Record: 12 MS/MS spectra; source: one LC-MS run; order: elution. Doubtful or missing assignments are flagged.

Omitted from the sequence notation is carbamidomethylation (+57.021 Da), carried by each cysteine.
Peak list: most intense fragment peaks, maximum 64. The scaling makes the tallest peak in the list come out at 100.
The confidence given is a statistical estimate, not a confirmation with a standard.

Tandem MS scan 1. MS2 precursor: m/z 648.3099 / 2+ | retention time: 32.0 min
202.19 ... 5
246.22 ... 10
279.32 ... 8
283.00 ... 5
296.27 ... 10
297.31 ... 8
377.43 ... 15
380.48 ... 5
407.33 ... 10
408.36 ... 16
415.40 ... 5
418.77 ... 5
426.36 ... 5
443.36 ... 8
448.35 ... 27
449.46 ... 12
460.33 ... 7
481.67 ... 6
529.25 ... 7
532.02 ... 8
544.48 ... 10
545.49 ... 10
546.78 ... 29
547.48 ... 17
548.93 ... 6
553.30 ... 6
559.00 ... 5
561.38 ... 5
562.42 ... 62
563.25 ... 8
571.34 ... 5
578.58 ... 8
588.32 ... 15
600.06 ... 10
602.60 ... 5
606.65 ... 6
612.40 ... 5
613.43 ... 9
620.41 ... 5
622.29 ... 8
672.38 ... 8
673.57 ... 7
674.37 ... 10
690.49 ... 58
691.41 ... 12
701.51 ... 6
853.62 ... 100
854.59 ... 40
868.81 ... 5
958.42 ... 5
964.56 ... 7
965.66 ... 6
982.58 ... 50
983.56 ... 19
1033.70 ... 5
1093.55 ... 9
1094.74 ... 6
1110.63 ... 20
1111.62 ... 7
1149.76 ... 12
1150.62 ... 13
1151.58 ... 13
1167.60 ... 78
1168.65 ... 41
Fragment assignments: y2 246.22, y3 377.43, y4 448.35, y5 562.42, y6 690.49, y7 853.62, y8 982.58, y9 1110.63, y10 1167.60, b4 443.36, b10 2+ 561.38, y8-H2O 964.56, y9-NH3 1093.55, y10-NH3 1150.62, b3-H2O 296.27, b4-NH3 426.36, b5-H2O 588.32, b9-NH3 1033.70, a4 415.40, y5 isotope 563.25, y6 isotope 691.41, y7 isotope 854.59, y8 isotope 983.56, y9-NH3 isotope 1094.74, y9 isotope 1111.62, y10 isotope 1168.65
Assignment: KGQEYQNAMAR
How sure: almost certain

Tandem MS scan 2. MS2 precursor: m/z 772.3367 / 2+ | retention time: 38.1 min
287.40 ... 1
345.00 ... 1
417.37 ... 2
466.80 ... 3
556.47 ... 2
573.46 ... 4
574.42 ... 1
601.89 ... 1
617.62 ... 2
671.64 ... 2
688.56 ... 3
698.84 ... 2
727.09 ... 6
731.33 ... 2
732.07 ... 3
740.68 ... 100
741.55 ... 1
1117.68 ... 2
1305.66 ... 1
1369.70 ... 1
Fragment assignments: y3 417.37, y4 573.46, y5 688.56, y7 2+ 466.80, b11 1369.70, y4-NH3 556.47, y4 isotope 574.42
Assignment: M[+15.9949]YVSDEDDRLER
How sure: highly likely

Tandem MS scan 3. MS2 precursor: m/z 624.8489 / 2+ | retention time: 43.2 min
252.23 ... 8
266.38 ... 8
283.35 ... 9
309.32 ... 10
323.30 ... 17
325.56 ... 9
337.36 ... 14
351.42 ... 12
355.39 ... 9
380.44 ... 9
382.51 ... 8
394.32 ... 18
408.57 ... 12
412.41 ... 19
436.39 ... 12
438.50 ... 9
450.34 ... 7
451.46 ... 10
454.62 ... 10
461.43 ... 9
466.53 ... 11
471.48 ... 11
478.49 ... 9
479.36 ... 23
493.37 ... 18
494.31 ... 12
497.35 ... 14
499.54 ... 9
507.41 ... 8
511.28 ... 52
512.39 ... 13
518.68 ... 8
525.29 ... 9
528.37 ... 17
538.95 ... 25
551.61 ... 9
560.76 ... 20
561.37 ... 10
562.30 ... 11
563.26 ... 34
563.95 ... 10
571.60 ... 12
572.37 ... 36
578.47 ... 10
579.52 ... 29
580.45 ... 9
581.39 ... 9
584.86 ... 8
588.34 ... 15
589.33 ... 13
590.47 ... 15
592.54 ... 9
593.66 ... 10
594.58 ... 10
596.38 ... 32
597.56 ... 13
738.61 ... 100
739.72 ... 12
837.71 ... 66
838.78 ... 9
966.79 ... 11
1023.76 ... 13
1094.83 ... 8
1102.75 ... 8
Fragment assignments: y5 471.48, y6 528.37, y8 738.61, y9 837.71, y10 966.79, y11 1023.76, y12 1094.83, y13 2+ 596.38, b4 283.35, b5 412.41, b6 511.28, b13 1102.75, b4-NH3 266.38, b5-H2O 394.32, b6-H2O 493.37, b6 isotope 512.39, y8 isotope 739.72, y9 isotope 838.78
Assignment: GPAGEVIPGPVGAK
How sure: almost certain

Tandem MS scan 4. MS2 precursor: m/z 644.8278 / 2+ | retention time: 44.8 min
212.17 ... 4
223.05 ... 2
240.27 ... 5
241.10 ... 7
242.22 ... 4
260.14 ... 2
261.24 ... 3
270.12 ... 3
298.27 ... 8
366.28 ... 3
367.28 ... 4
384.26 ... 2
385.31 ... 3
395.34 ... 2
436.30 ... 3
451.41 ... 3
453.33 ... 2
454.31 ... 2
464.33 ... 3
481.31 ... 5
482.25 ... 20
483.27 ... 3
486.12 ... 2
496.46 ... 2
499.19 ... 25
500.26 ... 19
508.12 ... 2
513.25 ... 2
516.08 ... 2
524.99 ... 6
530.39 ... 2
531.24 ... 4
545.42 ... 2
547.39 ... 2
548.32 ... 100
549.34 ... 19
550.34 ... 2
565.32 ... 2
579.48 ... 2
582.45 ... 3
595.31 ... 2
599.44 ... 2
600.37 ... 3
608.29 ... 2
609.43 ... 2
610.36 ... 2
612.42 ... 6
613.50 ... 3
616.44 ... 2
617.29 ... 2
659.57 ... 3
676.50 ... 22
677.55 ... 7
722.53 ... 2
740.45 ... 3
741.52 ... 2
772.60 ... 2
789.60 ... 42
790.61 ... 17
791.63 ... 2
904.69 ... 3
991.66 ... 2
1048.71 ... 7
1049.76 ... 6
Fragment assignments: y3 451.41, y4 548.32, y5 676.50, y6 789.60, y6 2+ 395.34, y7 904.69, y8 2+ 496.46, y9 1048.71, y9 2+ 524.99, b2 241.10, b3 298.27, b4 385.31, y4-H2O 530.39, y5-NH3 659.57, y6-NH3 772.60, b4-H2O 367.28, b5-H2O 482.25, a3 270.12, y4 isotope 549.34, y5 isotope 677.55, y6 isotope 790.61, y9 isotope 1049.76
Assignment: [-17.0265]-QEGSDLKPYLR
How sure: almost certain

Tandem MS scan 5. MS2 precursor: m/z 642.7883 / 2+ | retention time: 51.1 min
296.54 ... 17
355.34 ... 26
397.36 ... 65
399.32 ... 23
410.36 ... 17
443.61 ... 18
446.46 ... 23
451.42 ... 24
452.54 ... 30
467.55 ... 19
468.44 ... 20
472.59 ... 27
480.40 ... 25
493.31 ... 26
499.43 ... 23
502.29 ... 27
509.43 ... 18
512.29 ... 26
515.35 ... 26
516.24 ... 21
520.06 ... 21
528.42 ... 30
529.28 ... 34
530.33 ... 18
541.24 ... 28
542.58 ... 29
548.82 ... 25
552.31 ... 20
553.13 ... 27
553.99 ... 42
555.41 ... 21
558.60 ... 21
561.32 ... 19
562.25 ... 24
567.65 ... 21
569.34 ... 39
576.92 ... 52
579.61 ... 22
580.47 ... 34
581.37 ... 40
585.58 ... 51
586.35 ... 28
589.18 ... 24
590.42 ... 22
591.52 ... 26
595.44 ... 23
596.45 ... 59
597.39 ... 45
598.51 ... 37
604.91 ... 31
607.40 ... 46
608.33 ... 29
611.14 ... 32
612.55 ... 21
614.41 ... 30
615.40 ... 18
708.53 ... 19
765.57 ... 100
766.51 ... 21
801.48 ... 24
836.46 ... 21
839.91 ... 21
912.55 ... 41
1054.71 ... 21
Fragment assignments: -
Assignment: not identified

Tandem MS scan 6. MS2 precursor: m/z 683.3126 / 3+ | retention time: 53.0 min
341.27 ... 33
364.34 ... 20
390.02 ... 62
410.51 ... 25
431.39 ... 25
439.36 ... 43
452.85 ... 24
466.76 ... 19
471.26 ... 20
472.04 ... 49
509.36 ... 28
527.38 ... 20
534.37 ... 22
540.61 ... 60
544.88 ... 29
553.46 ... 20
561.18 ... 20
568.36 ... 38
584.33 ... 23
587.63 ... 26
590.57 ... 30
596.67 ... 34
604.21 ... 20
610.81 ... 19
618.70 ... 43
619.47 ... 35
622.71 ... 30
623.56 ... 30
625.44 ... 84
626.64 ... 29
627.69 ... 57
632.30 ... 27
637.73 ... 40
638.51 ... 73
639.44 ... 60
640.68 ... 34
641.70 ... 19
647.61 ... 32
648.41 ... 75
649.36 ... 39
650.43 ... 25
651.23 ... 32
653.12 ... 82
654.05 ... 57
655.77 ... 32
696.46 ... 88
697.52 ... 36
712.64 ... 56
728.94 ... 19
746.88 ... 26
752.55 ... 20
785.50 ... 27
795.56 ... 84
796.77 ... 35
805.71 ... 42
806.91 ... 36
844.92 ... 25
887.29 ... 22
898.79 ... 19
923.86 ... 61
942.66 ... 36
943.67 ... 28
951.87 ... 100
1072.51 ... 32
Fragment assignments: y3 439.36, y5 625.44, y6 696.46, y7 795.56, y8 942.66, y11 2+ 632.30, b7 785.50, b11 2+ 627.69, b13 2+ 712.64, b15 2+ 805.71, b16 2+ 887.29, b17 2+ 951.87, b9-H2O 2+ 509.36, b10-H2O 2+ 544.88, b14-H2O 2+ 746.88, y6 isotope 697.52
Assignment: ANNLDQEYSAM[+15.9949]VASVYEK
How sure: highly likely

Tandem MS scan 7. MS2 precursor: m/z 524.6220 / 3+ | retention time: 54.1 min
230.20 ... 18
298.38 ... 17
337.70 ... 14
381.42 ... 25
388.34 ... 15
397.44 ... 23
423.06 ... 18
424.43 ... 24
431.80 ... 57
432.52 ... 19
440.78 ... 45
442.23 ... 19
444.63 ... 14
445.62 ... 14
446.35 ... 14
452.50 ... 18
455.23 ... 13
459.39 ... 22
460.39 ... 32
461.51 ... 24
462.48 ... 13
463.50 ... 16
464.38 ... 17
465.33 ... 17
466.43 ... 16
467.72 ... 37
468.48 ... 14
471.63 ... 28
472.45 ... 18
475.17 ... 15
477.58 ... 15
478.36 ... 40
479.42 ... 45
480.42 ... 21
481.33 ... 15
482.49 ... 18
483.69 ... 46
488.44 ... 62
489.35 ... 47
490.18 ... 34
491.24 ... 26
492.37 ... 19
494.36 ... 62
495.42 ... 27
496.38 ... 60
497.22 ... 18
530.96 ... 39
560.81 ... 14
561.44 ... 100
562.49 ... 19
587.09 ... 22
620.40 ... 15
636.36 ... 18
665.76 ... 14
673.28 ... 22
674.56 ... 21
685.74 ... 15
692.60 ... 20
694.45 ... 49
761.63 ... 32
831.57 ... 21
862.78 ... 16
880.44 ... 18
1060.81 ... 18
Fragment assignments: -
Assignment: unidentified

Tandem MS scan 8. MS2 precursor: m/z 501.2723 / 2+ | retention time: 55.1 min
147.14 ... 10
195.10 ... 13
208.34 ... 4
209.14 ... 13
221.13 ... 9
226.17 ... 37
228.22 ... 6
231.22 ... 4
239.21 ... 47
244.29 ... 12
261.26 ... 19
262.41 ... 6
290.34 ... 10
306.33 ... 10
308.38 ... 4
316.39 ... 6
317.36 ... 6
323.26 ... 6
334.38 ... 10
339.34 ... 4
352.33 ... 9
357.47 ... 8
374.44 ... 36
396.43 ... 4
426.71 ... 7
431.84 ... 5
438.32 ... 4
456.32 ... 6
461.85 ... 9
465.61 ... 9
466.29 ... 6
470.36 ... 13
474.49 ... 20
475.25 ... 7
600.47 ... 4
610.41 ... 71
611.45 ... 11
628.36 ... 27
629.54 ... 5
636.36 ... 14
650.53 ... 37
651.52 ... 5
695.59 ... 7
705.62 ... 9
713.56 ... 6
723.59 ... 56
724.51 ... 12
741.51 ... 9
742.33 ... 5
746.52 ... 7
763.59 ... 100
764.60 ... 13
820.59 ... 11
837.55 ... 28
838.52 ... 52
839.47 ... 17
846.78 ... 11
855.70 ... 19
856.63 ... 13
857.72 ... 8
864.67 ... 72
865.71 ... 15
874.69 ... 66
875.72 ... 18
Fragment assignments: y1 147.14, y2 261.26, y3 374.44, y5 650.53, y6 763.59, y7 864.67, b2 239.21, b3 352.33, b5 628.36, b6 741.51, b7 855.70, y2-NH3 244.29, y6-NH3 746.52, b3-H2O 334.38, b5-H2O 610.41, b6-H2O 723.59, b7-H2O 837.55, b7-NH3 838.52, a5 600.47, a6 713.56, b5-H2O isotope 611.45, b5 isotope 629.54, y5 isotope 651.52, b6-H2O isotope 724.51, b6 isotope 742.33, y6 isotope 764.60, b7-NH3 isotope 839.47, y7 isotope 865.71
Assignment: HTIFELNK
How sure: almost certain

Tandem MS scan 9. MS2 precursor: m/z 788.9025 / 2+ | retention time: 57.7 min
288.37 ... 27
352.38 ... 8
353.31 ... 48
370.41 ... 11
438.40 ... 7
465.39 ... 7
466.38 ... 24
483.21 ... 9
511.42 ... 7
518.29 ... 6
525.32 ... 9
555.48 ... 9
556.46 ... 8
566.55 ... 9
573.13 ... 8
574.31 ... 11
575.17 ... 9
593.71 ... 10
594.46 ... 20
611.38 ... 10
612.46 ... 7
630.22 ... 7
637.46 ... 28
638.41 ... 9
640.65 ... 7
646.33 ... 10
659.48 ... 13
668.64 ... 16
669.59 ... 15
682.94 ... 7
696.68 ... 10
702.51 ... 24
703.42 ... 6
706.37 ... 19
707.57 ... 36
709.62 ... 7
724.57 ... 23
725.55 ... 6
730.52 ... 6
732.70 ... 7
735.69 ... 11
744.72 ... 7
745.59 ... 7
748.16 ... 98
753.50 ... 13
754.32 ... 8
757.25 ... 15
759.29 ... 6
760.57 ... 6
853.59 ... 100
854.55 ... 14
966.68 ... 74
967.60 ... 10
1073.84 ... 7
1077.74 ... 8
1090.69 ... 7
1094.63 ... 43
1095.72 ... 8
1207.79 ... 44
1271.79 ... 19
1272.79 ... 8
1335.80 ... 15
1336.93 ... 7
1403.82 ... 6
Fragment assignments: y2 288.37, y5 637.46, y7 853.59, y8 966.68, y9 1094.63, y10 1207.79, y11 1335.80, y11 2+ 668.64, b3 370.41, b5 611.38, b6 724.57, y9-NH3 1077.74, y11-H2O 2+ 659.48, b3-H2O 352.38, b3-NH3 353.31, b4-H2O 465.39, b4-NH3 466.38, b5-NH3 594.46, b6-NH3 707.57, b11-H2O 1271.79, y5 isotope 638.41, b6 isotope 725.55, y7 isotope 854.55, y8 isotope 967.60, y9 isotope 1095.72, y11 isotope 1336.93
Assignment: QLQLQISEM[+15.9949]SDLR
How sure: almost certain

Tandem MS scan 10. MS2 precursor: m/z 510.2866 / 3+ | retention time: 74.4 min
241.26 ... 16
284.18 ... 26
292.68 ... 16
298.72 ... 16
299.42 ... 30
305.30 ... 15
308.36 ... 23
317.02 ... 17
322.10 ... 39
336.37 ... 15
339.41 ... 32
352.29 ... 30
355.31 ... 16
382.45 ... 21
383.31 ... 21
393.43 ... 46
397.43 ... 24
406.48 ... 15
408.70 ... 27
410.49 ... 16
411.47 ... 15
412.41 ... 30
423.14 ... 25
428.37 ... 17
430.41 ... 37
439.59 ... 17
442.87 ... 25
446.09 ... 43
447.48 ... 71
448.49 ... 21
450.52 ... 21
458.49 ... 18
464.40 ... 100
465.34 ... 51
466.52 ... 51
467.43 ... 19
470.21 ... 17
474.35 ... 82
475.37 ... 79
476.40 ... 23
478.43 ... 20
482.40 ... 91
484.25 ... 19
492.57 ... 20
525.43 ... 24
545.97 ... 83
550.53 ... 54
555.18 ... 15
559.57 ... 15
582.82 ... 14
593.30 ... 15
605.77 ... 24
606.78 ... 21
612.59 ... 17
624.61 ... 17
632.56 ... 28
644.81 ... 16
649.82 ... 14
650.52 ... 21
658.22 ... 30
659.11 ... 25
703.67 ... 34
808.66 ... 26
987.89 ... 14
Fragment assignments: y3 393.43, y5 593.30, y6 650.52, y11 2+ 559.57, b3 284.18, b4 412.41, b5 525.43, b8 808.66, y6-H2O 632.56
Assignment: LGIQLPADAGSIFAR
How sure: highly likely

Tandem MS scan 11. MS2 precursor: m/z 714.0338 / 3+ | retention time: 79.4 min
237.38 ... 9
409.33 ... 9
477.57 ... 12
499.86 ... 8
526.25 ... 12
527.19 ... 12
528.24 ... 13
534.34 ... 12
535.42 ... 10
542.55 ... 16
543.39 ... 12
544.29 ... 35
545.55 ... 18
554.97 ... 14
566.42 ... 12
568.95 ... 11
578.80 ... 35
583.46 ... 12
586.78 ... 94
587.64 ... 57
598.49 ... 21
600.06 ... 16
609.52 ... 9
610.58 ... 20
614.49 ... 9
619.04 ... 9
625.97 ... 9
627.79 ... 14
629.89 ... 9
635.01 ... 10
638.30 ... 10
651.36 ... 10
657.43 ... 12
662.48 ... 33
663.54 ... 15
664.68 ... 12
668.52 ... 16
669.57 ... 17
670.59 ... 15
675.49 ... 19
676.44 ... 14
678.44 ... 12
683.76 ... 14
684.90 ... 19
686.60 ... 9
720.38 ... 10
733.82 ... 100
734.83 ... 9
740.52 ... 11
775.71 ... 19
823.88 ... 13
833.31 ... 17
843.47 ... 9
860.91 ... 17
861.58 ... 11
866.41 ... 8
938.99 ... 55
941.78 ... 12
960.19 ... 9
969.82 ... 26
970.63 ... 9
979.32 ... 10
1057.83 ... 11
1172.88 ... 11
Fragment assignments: y4 534.34, y5 662.48, y6 775.71, y9 1172.88, y9 2+ 586.78, y11 2+ 684.90, y12 2+ 733.82, y16 2+ 938.99, b6 675.49, b12 2+ 683.76, b15 2+ 860.91, b6-H2O 657.43, y5 isotope 663.54
Assignment: YTPDPTPPVPNWLQLVM[+15.9949]R
How sure: highly likely

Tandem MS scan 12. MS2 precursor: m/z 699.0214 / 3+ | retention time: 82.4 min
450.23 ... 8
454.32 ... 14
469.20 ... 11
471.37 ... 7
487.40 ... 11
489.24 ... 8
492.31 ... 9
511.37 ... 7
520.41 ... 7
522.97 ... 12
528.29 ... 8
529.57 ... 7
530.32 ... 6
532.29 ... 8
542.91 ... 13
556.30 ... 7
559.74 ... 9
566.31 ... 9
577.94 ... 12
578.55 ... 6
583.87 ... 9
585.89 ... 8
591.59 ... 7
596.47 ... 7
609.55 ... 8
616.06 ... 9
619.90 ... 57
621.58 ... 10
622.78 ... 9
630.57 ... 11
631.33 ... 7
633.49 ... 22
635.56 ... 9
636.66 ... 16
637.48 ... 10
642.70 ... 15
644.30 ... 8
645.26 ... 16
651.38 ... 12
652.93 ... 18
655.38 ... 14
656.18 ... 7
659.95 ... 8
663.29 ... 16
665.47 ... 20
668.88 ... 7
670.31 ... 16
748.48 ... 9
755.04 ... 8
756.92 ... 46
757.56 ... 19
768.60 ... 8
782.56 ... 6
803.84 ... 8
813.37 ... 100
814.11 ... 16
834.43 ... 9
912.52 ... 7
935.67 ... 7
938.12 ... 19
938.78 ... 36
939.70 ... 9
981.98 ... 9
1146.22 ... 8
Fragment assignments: y5 532.29, y6 645.26, y10 2+ 577.94, y11 2+ 642.70, y14 2+ 813.37, y16 2+ 938.12, b10 2+ 596.47, b13 2+ 782.56, y16-H2O 3+ 619.90, b5-H2O 566.31, b11-H2O 2+ 652.93, a5 556.30, a6 655.38
Assignment: GYSYLVEELHMQLLSNAK
How sure: almost certain

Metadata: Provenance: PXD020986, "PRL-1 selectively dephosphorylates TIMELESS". Source species: Drosophila melanogaster. tagged TIM or PER with kinases, plus PRL-1 or PRL-1 dsRNA. The sample: strain: S2; material: cells, immunoprecipitated gel band. Digest: trypsin. The peptide ions were fragmented by CID; the mass spectrometer was LTQ Orbitrap Elite. Low-resolution MS/MS; allow 0.5 m/z on fragment masses.